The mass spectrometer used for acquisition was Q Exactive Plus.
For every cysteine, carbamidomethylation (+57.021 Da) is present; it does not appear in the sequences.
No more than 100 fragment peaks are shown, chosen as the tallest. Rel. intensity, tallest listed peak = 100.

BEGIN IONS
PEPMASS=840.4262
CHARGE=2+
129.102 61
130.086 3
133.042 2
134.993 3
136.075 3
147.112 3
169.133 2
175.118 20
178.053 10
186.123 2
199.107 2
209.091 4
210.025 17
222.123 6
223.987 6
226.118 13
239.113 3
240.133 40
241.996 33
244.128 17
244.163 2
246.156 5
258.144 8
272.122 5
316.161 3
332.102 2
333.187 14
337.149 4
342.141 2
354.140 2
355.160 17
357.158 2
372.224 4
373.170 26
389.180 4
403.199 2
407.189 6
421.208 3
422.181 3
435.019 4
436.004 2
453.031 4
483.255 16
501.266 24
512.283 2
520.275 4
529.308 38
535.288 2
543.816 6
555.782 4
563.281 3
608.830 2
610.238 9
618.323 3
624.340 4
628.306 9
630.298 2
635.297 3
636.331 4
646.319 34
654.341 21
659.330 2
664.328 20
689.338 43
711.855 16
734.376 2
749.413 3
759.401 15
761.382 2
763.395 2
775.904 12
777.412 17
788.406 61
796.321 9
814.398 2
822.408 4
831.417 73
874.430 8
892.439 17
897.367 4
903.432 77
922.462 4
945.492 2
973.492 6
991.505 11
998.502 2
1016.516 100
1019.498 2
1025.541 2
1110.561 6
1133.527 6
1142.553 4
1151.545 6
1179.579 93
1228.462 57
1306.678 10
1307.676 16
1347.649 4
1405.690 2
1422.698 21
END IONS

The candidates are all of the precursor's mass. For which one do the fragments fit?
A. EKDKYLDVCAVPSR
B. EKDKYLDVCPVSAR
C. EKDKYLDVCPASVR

Answer: B, EKDKYLDVCPVSAR. Matched b and y ions per candidate: 20 for A, 23 for B and 20 for C.

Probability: 99%
Matched peaks:
133.042,imm(C(cam))
136.075,imm(Y)
175.118,y(1)
240.133,b(2)-H2O
244.128,int(KD)
246.156,y(2)
258.144,b(2)
316.161,y(3)-NH3
333.187,y(3)
355.160,b(3)-H2O
357.158,int(VCP)
372.224,int(KDK)
373.170,b(3)
407.189,int(DKY)
483.255,b(4)-H2O
501.266,b(4)
512.283,y(5)-NH3
520.275,int(DKYL)
529.308,y(5)
535.288,int(KDKY)
636.331,a(5)
646.319,b(5)-H2O
654.341,y(11)++
664.328,b(5)
689.338,y(6)
711.855,y(12)++
749.413,a(6)
759.401,b(6)-H2O
775.904,y(13)++
777.412,b(6)
788.406,y(7)
831.417,precursor-H2O++
874.430,b(7)-H2O
892.439,b(7)
903.432,y(8)
973.492,b(8)-H2O
991.505,b(8)
998.502,y(9)-H2O
1016.516,y(9)
1133.527,b(9)-H2O
1151.545,b(9)
1179.579,y(10)
1307.676,y(11)
1347.649,b(11)
1422.698,y(12)